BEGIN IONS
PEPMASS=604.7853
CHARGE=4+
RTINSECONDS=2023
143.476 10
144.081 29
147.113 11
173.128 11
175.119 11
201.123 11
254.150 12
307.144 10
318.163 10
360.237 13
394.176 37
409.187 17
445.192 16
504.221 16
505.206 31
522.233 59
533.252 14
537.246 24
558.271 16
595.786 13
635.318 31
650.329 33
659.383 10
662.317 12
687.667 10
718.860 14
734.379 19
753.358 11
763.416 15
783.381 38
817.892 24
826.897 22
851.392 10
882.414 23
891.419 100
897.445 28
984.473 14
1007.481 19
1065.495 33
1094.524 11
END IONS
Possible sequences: none found
Observed mass: 2415.112 Da

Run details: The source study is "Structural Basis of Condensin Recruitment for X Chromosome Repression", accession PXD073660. Sample organism: Caenorhabditis elegans. Sample conditions: treatment: BS3 cross-linking; dose: 0.5 mM BS3; extract: in-gel trypsin digest of cross-linked bands. The protease used was trypsin. The mass spectrometer used for acquisition was Orbitrap Ascend.